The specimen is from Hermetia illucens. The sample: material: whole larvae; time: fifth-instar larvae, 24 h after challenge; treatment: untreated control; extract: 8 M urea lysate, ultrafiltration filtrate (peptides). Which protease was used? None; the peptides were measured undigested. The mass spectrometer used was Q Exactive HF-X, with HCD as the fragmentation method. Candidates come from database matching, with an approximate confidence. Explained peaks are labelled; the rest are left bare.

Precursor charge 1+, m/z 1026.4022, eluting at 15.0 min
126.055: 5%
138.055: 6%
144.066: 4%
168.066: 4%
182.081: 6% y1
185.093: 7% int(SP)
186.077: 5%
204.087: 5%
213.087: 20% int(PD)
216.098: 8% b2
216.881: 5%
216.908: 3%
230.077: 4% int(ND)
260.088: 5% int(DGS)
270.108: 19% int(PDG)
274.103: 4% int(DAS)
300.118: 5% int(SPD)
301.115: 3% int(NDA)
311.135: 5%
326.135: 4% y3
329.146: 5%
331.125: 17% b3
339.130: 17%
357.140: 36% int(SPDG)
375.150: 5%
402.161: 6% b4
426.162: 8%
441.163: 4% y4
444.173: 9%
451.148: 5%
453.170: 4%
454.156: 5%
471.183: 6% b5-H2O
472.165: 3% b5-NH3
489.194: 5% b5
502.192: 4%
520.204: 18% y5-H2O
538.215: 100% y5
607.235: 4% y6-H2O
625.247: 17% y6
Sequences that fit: {"TNDASPDGSY": "high"}
Mods: none
Elemental formula: C41H59N11O20
Precursor error: +1.1 ppm
Intensity explained: 74%
Cleavages seen: 7 of 9
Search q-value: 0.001
Protein's organism: Hermetia illucens
Neutral mass: 1025.395 Da
Order not shown by the fragments: T1-N2, G8-S9